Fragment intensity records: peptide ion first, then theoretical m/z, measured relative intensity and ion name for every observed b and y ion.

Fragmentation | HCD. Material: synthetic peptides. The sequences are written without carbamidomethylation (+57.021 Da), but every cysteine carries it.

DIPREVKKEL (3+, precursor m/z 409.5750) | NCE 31
(132.102 2) (y1)
(229.118 5) (b2)
(261.145 2) (y2)
(308.705 2) (y5^2)
(389.239 7) (y3)
(451.277 2) (y7^2)
(482.272 6) (b4)
(499.803 100) (y8^2)
(517.334 4) (y4)
(838.478 2) (b7)

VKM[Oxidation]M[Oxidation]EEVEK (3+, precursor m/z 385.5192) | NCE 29
(147.113 100) (y1)
(228.171 9) (b2)
(276.155 32) (y2)
(375.224 28) (y3)
(504.266 20) (y4)
(528.241 61) (y8^2)
(633.309 8) (y5)
(780.344 18) (y6)

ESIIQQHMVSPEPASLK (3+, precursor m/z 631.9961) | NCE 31
(147.113 17) (y1)
(217.082 21) (b2)
(258.163 1) (y5^2)
(260.197 11) (y2)
(330.166 8) (b3)
(347.229 17) (y3)
(371.211 32) (y7^2)
(414.727 10) (y8^2)
(418.266 3) (y4)
(515.319 100) (y5)
(577.287 2) (b10^2)
(598.311 31) (y11^2)
(644.361 10) (y6)
(662.340 7) (y12^2)
(690.335 2) (b12^2)
(726.369 23) (y13^2)
(741.414 81) (y7)
(782.911 56) (y14^2)
(828.446 91) (y8)
(839.453 17) (y15^2)
(874.438 3) (b16^2)
(882.969 10) (y16^2)
(927.515 39) (y9)
(1058.555 30) (y10)
(1195.614 12) (y11)
(1323.673 2) (y12)

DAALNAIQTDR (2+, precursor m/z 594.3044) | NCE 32
(175.119 17) (y1)
(187.071 69) (b2)
(258.108 90) (b3)
(290.146 4) (y2)
(371.193 7) (b4)
(391.194 14) (y3)
(409.212 1) (y7^2)
(465.754 1) (y8^2)
(485.235 2) (b5)
(519.252 40) (y4)
(556.273 9) (b6)
(632.336 45) (y5)
(703.373 44) (y6)
(817.416 100) (y7)
(930.500 30) (y8)
(1001.537 10) (y9)

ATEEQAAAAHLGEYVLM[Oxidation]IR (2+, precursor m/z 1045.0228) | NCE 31
(175.119 33) (y1)
(431.177 25) (b4)
(435.238 17) (y3)
(548.323 17) (y4)
(559.236 25) (b5)
(630.273 42) (b6)
(647.391 17) (y5)
(701.310 33) (b7)
(730.390 17) (y13^2)
(765.909 8) (y14^2)
(772.347 42) (b8)
(810.454 17) (y6)
(843.384 25) (b9)
(980.443 50) (b10)
(996.518 100) (y8)
(1093.527 42) (b11)
(1109.602 50) (y9)
(1246.661 58) (y10)
(1317.698 42) (y11)
(1388.735 25) (y12)
(1459.773 17) (y13)

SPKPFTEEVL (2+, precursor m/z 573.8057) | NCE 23
(132.102 11) (y1)
(185.092 1) (b2)
(231.170 18) (y2)
(313.187 5) (b3)
(360.213 1) (y3)
(394.203 5) (b7^2)
(458.724 76) (b8^2)
(508.258 33) (b9^2)
(557.308 3) (b5)
(658.356 4) (b6)
(787.398 11) (b7)
(834.424 3) (y7)
(916.441 100) (b8)
(1015.509 24) (b9)

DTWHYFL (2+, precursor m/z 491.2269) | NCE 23
(132.102 63) (y1)
(217.082 29) (b2)
(279.170 15) (y2)
(425.680 15) (b6^2)
(433.713 9) (y6^2)
(540.220 10) (b4)
(579.293 8) (y4)
(703.283 36) (b5)
(765.372 55) (y5)
(850.352 100) (b6)

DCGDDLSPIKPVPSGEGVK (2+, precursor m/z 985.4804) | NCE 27
(147.113 10) (y1)
(246.181 5) (y2)
(276.065 11) (b2)
(303.203 20) (y3)
(333.086 5) (b3)
(448.113 10) (b4)
(489.267 7) (y5)
(563.140 22) (b5)
(576.299 4) (y6)
(604.356 10) (y12^2)
(647.872 18) (y13^2)
(673.352 70) (y7)
(676.224 20) (b6)
(704.414 32) (y14^2)
(761.927 35) (y15^2)
(763.256 32) (b7)
(819.441 4) (y16^2)
(847.952 15) (y17^2)
(860.309 4) (b8)
(862.893 9) (b17^2)
(869.473 93) (y9)
(912.428 7) (b18^2)
(927.967 71) (y18^2)
(973.393 10) (b9)
(997.568 34) (y10)
(1101.488 4) (b10)
(1110.652 4) (y11)
(1207.704 100) (y12)
(1294.737 44) (y13)
(1297.609 29) (b12)
(1407.821 8) (y14)
(1481.694 3) (b14)
(1522.848 3) (y15)
(1667.758 11) (b16)
(1724.780 5) (b17)
(1823.848 6) (b18)

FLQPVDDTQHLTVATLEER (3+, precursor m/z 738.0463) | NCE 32
(175.119 11) (y1)
(261.160 20) (b2)
(304.162 11) (y2)
(389.218 9) (b3)
(433.204 3) (y3)
(546.288 3) (y4)
(584.820 6) (y10^2)
(647.336 9) (y5)
(699.373 5) (y12^2)
(718.373 22) (y6)
(756.886 7) (y13^2)
(814.400 17) (y14^2)
(817.441 12) (y7)
(863.934 9) (y15^2)
(912.460 100) (y16^2)
(918.489 34) (y8)
(976.490 2) (y17^2)
(1031.573 27) (y9)
(1168.632 18) (y10)
(1296.691 3) (y11)
(1627.792 2) (y14)